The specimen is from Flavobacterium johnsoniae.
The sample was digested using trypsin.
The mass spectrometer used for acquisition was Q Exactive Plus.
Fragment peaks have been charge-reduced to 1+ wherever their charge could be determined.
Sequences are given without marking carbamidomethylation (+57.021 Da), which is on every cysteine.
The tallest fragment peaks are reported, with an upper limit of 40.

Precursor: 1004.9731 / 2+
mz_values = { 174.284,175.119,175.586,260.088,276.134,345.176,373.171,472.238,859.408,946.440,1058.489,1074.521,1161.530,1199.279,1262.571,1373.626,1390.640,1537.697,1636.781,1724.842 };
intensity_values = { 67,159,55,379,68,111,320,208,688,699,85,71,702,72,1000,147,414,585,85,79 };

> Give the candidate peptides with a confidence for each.
SGDIVFQTSQSPQCEAVR (confidence 99%)

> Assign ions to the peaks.
175.12 y1; 859.41 y7; 946.44 y8; 1161.53 y10; 1262.57 y11; 1390.64 y12; 1537.70 y13; 1636.78 y14; 260.09 b3; 373.17 b4; 472.24 b5; 1373.63 y12-NH3; 345.18 a4; 276.13 FQ internal

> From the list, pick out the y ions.
y1, y7, y8, y10, y11, y12, y13 and y14.

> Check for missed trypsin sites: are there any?
Zero.

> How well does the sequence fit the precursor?
The calculated m/z is 1004.9733, so the error is -0.2 ppm.